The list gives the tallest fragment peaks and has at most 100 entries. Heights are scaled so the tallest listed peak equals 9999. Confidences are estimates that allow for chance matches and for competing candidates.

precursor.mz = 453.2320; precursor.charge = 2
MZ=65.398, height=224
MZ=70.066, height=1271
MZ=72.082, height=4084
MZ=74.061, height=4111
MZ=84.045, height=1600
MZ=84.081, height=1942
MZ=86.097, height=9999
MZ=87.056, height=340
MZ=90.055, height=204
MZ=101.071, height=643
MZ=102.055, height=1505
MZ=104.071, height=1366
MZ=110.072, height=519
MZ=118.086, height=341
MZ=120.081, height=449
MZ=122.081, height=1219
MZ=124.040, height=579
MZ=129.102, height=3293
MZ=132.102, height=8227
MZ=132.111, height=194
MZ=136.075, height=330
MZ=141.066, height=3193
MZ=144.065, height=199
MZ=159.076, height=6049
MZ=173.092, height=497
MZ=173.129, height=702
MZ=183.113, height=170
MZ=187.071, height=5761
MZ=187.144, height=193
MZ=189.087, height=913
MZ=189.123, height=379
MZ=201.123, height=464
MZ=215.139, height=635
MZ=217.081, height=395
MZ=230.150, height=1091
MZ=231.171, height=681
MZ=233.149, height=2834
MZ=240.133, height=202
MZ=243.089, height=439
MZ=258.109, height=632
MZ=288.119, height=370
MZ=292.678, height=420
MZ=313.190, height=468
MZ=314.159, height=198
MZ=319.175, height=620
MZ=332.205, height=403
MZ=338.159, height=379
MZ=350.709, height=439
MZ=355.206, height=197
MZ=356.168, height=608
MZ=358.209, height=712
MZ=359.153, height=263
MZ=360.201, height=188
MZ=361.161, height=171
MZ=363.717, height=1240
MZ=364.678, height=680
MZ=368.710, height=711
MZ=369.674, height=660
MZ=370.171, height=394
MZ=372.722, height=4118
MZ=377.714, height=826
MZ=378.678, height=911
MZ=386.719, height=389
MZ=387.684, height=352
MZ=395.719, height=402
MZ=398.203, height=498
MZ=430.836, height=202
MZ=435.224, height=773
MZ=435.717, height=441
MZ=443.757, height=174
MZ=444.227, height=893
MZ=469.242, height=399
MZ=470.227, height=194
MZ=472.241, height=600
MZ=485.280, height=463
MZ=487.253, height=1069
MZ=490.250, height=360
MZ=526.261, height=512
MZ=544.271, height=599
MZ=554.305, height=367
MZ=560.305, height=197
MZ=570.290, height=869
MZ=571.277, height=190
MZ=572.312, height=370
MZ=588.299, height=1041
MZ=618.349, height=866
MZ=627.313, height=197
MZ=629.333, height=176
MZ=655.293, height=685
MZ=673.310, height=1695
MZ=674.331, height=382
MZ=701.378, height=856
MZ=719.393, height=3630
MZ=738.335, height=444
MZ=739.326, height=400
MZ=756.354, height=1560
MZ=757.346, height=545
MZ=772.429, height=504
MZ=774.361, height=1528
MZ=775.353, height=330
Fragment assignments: 132.102 is y1, 233.149 is y2, 490.250 is y4, 618.349 is y5, 719.393 is y6, 360.201 is y6^2+, 187.071 is b2, 288.119 is b3, 544.271 is b5, 673.310 is b6, 774.361 is b7, 387.684 is b7^2+, 215.139 is y2-H2O, 472.241 is y4-H2O, 701.378 is y6-H2O, 398.203 is b4-H2O, 526.261 is b5-H2O, 756.354 is b7-H2O, 378.678 is b7-H2O^2+, 159.076 is a2, 444.227 is prec-H2O^2+, 230.150 is internal TK, 258.109 is internal QE, 358.209 is internal TKQ, 359.153 is internal QET, 487.253 is internal ETKQ, 74.061 is immonium T, 84.045 is immonium E-H2O, 84.081 is immonium K-NH3, 86.097 is immonium L/I, 101.071 is immonium Q, 102.055 is immonium E
Best match: GETKQETL
Probability correct: 99%
Modified residues: none
Elemental formula: C37H64N10O16
Theoretical neutral mass: 904.4502 Da
Share of listed intensity explained: 58%
Cleavages seen: 6 of 7
Protein match: Death-associated protein kinase 3 (DAPK3, O43293)
Position in protein: 219-226
Organism: Homo sapiens
Neutral mass: 904.449 Da

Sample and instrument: This one is from Homo sapiens. Sample details: strain: HMy2.C1R transfected with HLA-B*40:02; material: B lymphoblastoid cells; extract: HLA class I-bound peptides (W6/32 immunoaffinity, acid elution). The analysis was done without digesting the sample with a protease. These are HCD spectra acquired on Q Exactive.